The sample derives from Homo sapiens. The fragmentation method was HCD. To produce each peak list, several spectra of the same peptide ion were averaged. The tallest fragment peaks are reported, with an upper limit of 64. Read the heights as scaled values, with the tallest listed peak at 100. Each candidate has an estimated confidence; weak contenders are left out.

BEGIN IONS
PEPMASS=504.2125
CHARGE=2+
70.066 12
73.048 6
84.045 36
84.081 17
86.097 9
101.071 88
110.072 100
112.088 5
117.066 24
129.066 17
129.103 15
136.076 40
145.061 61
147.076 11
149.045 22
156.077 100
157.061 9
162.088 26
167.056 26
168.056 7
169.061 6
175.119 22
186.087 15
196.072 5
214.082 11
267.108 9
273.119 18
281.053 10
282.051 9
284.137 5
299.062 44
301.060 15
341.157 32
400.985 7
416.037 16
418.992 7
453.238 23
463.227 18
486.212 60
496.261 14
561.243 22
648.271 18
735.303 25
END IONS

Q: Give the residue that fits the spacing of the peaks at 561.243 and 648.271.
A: Subtraction gives 87.028, which matches the residue mass of serine (S) (87.032).

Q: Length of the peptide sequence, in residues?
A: The peptide is 10 residues long.

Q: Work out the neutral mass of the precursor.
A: It is 1006.410 Da, since (m/z − 1.00728) × 2 gives that value.

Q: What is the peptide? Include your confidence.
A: SGQSSGYGQH
Estimated probability: 0.99

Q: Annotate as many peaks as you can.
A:
| m/z | ion |
|---|---|
| 84.045 | Imm-Q-NH3 |
| 101.071 | Imm-Q |
| 110.072 | Imm-H |
| 117.066 | a2 |
| 136.076 | Imm-Y |
| 145.061 | b2 |
| 156.077 | y1 |
| 186.087 | int(GQ) |
| 267.108 | y2-NH3 |
| 273.119 | b3 |
| 284.137 | y2 |
| 341.157 | y3 |
| 486.212 | y4-H2O |
| 561.243 | y5 |
| 648.271 | y6 |
| 735.303 | y7 |

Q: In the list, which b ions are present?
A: b2 and b3.

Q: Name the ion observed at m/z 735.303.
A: The annotation at m/z 735.303 is y7, which stands for the last 7 residues (SSGYGQH), charge 1+.